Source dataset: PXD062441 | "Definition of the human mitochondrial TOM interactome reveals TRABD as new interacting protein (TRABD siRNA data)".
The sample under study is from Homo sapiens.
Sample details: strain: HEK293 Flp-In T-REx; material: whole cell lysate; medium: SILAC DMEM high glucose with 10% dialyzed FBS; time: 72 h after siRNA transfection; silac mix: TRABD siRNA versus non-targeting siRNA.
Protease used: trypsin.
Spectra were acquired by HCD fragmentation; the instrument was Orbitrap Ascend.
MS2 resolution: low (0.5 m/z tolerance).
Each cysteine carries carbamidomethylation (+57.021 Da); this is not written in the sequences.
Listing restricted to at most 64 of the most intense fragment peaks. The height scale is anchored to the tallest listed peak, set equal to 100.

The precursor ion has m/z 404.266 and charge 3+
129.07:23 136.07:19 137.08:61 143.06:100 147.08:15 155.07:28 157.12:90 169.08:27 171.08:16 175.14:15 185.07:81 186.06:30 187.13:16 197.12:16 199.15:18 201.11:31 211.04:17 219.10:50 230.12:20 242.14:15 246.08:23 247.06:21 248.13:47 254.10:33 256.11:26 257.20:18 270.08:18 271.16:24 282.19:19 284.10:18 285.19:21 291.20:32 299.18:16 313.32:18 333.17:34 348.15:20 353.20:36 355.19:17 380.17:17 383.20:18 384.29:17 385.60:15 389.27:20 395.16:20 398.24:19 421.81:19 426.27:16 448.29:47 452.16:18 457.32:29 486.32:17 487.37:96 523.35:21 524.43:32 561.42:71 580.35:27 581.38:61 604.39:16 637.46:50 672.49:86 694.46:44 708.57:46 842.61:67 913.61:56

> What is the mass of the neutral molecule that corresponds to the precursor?
(m/z − 1.00728) × 3 = 1209.776 Da.

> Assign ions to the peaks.
y1-H2O (137.08), y1 (155.07), a2 (157.12), b2 (185.07), b6(2+) or a3 (270.08), y2 (291.20), y8(2+) (421.81), b5 (426.27), y9(2+) (457.32), y4 (487.37), y6 (672.49), y8 (842.61), y9 (913.61)

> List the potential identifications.
1. LALAGIGQPVK[+8.0142]K[+8.0142] (high)

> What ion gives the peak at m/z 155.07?
At m/z 155.07 the ion is y1, which denotes the last residue (K), charge 1+.

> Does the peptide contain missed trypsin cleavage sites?
No missed cleavages.

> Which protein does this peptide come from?
Targeting protein for Xklp2 (TPX2, Q9ULW0), residues 238 to 249.

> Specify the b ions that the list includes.
b2 and b5.